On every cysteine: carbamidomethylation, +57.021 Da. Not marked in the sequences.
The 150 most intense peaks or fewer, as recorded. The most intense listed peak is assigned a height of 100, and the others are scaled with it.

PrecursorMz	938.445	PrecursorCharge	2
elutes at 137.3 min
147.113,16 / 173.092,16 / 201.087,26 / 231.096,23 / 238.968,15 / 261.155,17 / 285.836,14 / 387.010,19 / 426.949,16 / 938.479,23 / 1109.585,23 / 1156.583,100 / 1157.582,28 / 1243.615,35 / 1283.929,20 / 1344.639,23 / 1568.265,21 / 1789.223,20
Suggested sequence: AETETTSPEGLQEEINK
Posterior probability: 90%
Calculated monoisotopic mass: 1874.8745 Da
Intensity explained: 58%
Backbone bonds with an ion: 5 of 16
Neutral mass: 1874.875 Da
Stretches of unproven order: A1-E2, T3-T6, P8-I15
Fragment ions:
1156.58,y10+
1243.62,y11+
1157.58,y10+ M+1
201.09,b2+
231.10,internal ET
261.16,y2+
173.09,a2+
147.11,y1+

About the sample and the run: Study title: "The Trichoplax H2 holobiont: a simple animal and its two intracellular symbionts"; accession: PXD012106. Species sampled: Trichoplax sp. H2. Experimental condition: material: whole animals. Digestion was done with trypsin. Measured on Q Exactive (HCD).